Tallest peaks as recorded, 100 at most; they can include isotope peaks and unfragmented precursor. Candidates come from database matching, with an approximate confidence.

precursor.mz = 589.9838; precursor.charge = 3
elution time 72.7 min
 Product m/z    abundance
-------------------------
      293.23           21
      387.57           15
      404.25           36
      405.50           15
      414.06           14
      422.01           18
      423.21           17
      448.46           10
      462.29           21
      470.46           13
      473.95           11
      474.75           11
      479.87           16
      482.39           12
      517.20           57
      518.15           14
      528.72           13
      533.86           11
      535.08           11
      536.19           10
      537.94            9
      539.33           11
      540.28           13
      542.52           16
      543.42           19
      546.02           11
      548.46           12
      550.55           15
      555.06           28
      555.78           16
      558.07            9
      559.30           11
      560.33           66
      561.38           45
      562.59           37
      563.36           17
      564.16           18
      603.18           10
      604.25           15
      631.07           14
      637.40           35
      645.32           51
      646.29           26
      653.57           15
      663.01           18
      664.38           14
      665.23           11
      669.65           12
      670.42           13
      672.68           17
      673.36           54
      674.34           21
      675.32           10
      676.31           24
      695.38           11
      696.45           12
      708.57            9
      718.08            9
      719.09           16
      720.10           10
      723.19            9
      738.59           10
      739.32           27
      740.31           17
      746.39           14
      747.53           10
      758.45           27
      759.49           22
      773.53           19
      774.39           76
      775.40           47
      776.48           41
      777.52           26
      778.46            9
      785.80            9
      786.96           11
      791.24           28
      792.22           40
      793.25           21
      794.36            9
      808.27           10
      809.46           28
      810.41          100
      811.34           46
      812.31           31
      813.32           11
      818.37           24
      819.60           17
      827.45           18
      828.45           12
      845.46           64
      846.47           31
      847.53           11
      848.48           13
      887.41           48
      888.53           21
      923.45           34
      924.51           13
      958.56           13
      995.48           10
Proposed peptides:
- K(+4.03)C(+57.02)M(+15.99)LDAALATLNTHGK(+4.03): firm, 99%
Modified residues: a SILAC label on K1, carbamidomethylation on C2, oxidation on M3 and a SILAC label on K16
Formula: C73H118[2H]8N22O24S2
Calculated monoisotopic mass: 1766.9259 Da
Intensity explained: 34%
Bond coverage: 8 of 15
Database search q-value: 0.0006
Precursor neutral mass: 1766.930 Da
Residues whose order the peaks leave open: M3-A6, N12-K16
Matched peaks: 293.23: b2, 462.29: b8++, 479.87: y9++, 548.46: b10++, 560.33: y5, 673.36: y6, 674.34: y6 iso1, 738.59: y14++, 739.32: b6, 774.39: y7, 775.40: y7 iso1, 809.46: b15++ or y15-H2O++, 810.41: b7, 811.34: b7 iso1, 818.37: y15++, 845.46: y8, 846.47: y8 iso1, 923.45: b8, 924.51: b8 iso1, 958.56: y9

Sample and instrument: Sample species: Homo sapiens. Sample details: strain: RPE-1; material: cell lysate; extract: GFP nanotrap immunoprecipitation; silac channels: GFP (light), GFP-SNX3 (medium), GFP-SNX12 (heavy). The proteins had been digested by trypsin. Fragmentation by CID; spectra measured on LTQ Orbitrap Velos. Fragment tolerance: 0.5 m/z.